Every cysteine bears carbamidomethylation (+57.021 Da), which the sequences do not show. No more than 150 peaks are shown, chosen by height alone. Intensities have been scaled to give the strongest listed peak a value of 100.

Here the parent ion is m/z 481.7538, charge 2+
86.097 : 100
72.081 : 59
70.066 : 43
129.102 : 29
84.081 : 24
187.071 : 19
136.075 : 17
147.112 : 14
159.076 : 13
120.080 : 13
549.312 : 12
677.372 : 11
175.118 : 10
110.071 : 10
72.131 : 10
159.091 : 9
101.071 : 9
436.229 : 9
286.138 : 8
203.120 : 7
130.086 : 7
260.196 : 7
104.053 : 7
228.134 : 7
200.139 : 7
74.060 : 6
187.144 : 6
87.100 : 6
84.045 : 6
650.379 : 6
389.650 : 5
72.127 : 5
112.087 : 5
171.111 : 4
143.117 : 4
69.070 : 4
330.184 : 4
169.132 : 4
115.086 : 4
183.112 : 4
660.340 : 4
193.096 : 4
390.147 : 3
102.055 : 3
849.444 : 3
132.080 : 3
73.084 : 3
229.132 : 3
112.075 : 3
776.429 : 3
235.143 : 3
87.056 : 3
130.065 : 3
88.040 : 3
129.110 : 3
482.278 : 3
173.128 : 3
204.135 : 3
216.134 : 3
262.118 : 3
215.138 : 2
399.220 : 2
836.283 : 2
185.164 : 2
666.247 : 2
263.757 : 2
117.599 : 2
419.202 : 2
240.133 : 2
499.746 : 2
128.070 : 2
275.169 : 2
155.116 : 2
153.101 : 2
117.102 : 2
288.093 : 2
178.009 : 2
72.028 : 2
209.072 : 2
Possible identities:
1. DAVQIFNR	0.99
Modifications: none; Error: -5.3 ppm; Share of listed intensity explained: 50%; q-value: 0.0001; Protein match: Right handed beta helix domain-containing protein (NITMOv2_0314, A0A0K2G816); Protein positions: 70-77; Observed mass: 961.493 Da; Order not fixed by the main ion series: D1-A2, F6-N7
Annotation:
86.097	L/I immonium
72.081	V immonium
187.071	b2+
159.076	a2+
120.080	F immonium
549.312	y4+
677.372	y5+
175.118	y1+
101.071	Q immonium
436.229	y3+
286.138	b3+
228.134	internal VQ
200.139	internal VQ-CO
87.100	L/I immonium isotope
84.045	Q-NH3 immonium
112.087	R-NH3 immonium
171.111	internal AV
143.117	internal AV-CO
660.340	y5-NH3+
73.084	V immonium isotope
87.056	N immonium
88.040	a1+
262.118	internal FN
419.202	y3-NH3+

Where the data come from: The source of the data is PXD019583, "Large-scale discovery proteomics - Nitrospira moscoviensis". The sample is from Nitrospira moscoviensis. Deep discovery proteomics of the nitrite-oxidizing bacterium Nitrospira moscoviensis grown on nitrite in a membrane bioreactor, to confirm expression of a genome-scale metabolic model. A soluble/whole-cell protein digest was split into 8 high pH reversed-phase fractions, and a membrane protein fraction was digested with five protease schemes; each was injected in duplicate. The sample: run type: fraction series; strain: M-1; genome: NZ_CP011801.1; material: cells; medium: NOB mineral salts medium with nitrite; setting: membrane bioreactor, steady state; extract: soluble protein fraction, high pH reversed-phase fractionated; fraction: high pH fraction 4. The sample was digested using trypsin. For these measurements the instrument was Q Exactive.